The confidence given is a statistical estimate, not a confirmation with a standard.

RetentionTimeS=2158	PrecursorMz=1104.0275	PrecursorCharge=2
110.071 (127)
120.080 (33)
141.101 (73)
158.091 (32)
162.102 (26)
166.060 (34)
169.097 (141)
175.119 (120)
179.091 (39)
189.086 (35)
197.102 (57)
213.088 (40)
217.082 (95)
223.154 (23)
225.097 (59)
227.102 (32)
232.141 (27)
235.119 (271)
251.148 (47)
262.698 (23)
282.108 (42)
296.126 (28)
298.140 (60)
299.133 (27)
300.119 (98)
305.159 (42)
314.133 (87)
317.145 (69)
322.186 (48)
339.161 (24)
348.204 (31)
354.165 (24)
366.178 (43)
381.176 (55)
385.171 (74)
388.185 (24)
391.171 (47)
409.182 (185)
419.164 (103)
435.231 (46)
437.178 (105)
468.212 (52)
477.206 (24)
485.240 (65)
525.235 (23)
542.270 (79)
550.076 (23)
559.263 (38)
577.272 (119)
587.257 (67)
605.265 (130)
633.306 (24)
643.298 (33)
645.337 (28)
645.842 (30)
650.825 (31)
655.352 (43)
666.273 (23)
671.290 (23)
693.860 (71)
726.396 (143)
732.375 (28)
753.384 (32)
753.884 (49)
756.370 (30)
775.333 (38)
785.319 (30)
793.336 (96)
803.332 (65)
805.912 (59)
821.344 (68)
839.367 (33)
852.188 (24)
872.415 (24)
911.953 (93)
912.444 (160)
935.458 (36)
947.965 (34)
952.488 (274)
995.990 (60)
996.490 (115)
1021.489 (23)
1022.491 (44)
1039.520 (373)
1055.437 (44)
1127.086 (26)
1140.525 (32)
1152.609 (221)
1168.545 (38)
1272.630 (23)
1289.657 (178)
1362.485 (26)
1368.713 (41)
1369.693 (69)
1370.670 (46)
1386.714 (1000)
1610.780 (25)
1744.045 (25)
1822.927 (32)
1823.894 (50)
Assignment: SEPAPDSHPHLSPEALGYFR [99%]
Mods: none
Formula: C99H143N27O31
Error: -1.8 ppm
Explained intensity: 73%
Measured neutral mass: 2206.040 Da
Order not shown by the fragments: S1-E2, P5-D6, S7-H8, P13-E14, G17-Y18
Peak identities: y12 = 1386.71, y9 = 1039.52, y8 = 952.49, internal HP = 235.12, y10 = 1152.61, y11 = 1289.66, y6 = 726.40, internal PA = 169.10, internal PAPDSH = 605.27, imm H = 110.07, y1 = 175.12, y18^2 13C = 996.49, internal PDSH = 437.18, internal PDS = 300.12, b2 = 217.08, y16^2 = 911.95, b3 = 314.13, y4 = 542.27, b4 = 385.17, internal PA-CO = 141.10, y12^2 = 693.86, y12-NH3 = 1369.69, b8 = 821.34, b8-H2O = 803.33, internal EPA = 298.14, y18^2 = 995.99, internal SH = 225.10, y14^2 = 805.91, internal SH-CO = 197.10, internal PAPD = 381.18, internal PAPDS = 468.21, y13-NH3^2 = 753.88, y2 = 322.19, internal HL = 251.15, y9-NH3 = 1022.49, b10 = 1055.44, y5 = 655.35, y2-NH3 = 305.16, internal PDS-H2O = 282.11, y12-H2O = 1368.71, internal PD = 213.09, b11 = 1168.55, y8-NH3 = 935.46, a2 = 189.09, imm F = 120.08, y1-NH3 = 158.09, internal EP = 227.10, y13-H2O^2 = 753.38, internal PHL = 348.20, y11^2 13C = 645.84, y11^2 = 645.34, b3-H2O = 296.13, y14 = 1610.78, y11-NH3 = 1272.63, b7-H2O = 666.27, internal HL-CO = 223.15, internal PDSHPH = 671.29

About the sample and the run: Sample conditions: run type: standard. Ions fragmented via HCD. Material: synthetic peptides.